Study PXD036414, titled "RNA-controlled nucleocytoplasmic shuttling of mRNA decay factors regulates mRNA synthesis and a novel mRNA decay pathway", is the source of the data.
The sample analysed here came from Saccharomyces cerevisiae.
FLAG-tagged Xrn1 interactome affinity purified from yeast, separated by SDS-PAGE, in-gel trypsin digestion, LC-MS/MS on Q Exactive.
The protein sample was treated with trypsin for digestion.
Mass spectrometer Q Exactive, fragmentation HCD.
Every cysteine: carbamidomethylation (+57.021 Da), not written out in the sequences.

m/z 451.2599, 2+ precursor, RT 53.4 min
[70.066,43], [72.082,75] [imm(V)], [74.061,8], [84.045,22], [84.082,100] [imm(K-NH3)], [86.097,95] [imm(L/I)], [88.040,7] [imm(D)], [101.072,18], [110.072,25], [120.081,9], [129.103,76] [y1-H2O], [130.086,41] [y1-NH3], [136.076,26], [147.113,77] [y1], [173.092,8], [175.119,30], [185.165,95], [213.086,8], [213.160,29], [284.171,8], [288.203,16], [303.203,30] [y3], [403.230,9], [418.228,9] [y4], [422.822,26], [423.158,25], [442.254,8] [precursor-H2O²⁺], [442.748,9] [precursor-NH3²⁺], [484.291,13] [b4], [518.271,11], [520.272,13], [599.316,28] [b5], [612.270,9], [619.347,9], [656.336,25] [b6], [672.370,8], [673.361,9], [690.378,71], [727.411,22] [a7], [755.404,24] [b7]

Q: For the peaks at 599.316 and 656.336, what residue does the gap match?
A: Peak-to-peak difference 57.020; matches glycine (G), residue mass 57.021.

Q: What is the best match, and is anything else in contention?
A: LRVDN(deam)GVK (secure)

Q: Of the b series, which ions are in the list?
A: b4, b5, b6 and b7.

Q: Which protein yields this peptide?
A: Eukaryotic translation initiation factor 2A (YGR054W, P53235), residues 400 to 407.

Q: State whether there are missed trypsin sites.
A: The number of missed sites is 1: after R2.